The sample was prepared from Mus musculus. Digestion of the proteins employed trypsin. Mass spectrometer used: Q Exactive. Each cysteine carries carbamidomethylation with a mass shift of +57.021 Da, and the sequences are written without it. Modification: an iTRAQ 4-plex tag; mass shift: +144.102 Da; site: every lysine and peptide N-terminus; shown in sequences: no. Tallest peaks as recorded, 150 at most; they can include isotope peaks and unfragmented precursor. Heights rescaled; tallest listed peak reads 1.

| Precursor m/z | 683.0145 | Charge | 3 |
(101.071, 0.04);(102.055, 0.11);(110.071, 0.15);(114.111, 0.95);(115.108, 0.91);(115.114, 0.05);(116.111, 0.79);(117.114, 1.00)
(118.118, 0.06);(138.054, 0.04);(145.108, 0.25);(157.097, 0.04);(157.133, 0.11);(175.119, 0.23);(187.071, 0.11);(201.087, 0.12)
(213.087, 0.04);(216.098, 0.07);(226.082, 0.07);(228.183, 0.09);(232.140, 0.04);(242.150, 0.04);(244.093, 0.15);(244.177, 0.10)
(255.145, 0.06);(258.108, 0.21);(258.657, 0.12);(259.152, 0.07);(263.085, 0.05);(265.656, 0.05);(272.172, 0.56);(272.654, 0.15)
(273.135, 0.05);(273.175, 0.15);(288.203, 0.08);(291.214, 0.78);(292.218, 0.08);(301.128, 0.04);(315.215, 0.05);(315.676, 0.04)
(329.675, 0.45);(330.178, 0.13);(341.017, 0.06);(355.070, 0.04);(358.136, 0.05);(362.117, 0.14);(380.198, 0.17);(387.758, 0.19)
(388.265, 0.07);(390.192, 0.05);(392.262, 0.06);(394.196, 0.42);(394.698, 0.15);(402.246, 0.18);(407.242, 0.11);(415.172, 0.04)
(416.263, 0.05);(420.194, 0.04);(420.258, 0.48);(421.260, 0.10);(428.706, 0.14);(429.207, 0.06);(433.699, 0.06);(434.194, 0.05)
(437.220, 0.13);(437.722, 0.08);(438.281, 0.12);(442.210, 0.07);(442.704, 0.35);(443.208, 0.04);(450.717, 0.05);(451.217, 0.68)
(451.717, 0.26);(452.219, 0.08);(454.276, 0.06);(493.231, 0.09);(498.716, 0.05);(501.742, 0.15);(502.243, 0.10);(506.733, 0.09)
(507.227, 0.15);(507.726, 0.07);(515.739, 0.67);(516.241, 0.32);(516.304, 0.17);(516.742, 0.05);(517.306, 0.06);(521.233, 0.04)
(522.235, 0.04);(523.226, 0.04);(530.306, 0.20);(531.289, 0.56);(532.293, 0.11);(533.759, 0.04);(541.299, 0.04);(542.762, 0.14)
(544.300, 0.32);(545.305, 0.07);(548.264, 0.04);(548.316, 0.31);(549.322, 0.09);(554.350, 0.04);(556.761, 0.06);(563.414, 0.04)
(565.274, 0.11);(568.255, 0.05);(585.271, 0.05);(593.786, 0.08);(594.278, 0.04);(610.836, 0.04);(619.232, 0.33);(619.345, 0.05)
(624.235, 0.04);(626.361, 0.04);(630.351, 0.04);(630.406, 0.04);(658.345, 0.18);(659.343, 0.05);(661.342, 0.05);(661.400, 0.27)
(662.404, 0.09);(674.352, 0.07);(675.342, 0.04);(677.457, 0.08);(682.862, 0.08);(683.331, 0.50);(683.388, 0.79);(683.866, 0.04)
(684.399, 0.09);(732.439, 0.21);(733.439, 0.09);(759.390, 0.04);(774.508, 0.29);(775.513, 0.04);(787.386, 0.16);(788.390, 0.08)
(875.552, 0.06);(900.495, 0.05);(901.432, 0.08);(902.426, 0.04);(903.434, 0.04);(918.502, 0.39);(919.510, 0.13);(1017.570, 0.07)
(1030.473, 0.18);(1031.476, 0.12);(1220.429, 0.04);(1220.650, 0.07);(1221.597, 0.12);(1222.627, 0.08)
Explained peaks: 101.071 [imm Q] | 102.055 [imm E] | 110.071 [imm H] | 114.111 [tag reporter] | 115.108 [tag reporter] | 115.114 [tag reporter] | 116.111 [tag reporter] | 117.114 [tag reporter] | 118.118 [tag reporter isotope] | 145.108 [whole tag] | 157.097 [internal VG] | 187.071 [internal GE] | 201.087 [internal EA] | 216.098 [internal NE-CO] | 226.082 [internal NE-H2O] | 242.150 [internal IQ] | 244.093 [internal NE] | 244.177 [b1] | 258.108 [internal QE] | 265.656 [y3-H2O(2+)] | 272.654 [b3(2+)] | 273.135 [internal YH-CO] | 291.214 [y1] | 292.218 [y1 isotope] | 301.128 [internal YH] | 329.675 [b4(2+)] | 330.178 [b4(2+) isotope] | 358.136 [internal NEN] | 394.196 [b5(2+)] | 394.698 [b5(2+) isotope] | 402.246 [y2-H2O] | 407.242 [b2] | 415.172 [internal YHN] | 420.258 [y2] | 421.260 [y2 isotope] | 442.210 [b6-H2O(2+)] | 442.704 [b6-NH3(2+)] | 443.208 [b6-NH3(2+) isotope] | 451.217 [b6(2+)] | 451.717 [b6(2+) isotope] | 452.219 [b6(2+) 2nd isotope] | 506.733 [b7-H2O(2+)] | 507.227 [b7-NH3(2+)] | 507.726 [b7-NH3(2+) isotope] | 515.739 [b7(2+)] | 516.241 [b7(2+) isotope] | 516.304 [a3] | 516.742 [b7(2+) 2nd isotope] | 517.306 [a3 isotope] | 530.306 [y3-H2O] | 531.289 [y3-NH3] | 532.293 [y3-NH3 isotope] | 544.300 [b3] | 545.305 [b3 isotope] | 548.316 [y3] | 549.322 [y3 isotope] | 556.761 [b8-NH3(2+)] | 565.274 [b8(2+)] | 585.271 [b9-NH3(2+)] | 593.786 [b9(2+)] | 630.351 [a4] | 658.345 [b4] | 659.343 [b4 isotope] | 661.400 [y4] | 662.404 [y4 isotope] | 732.439 [y5] | 733.439 [y5 isotope] | 759.390 [a5] | 787.386 [b5] | 788.390 [b5 isotope] | 900.495 [y7-H2O] | 901.432 [b6] | 918.502 [y7] | 919.510 [y7 isotope] | 1017.570 [y8] | 1030.473 [b7] | 1031.476 [b7 isotope]
Peptide call: VYHNENEVGEAIQEK
Certainty: 0.99
Mods: only the fixed ones
Formula: C83[13C]6H139N23[15N]2O30
Monoisotopic mass: 2046.0262 Da
Matched intensity: 68%
Cleavages seen: 14 of 14
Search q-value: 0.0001
Source protein: Aldo-keto reductase family 1 member B7 (Akr1b7, P21300)
Observed mass: 2046.022 Da
Cleavage: one end was not made by the enzyme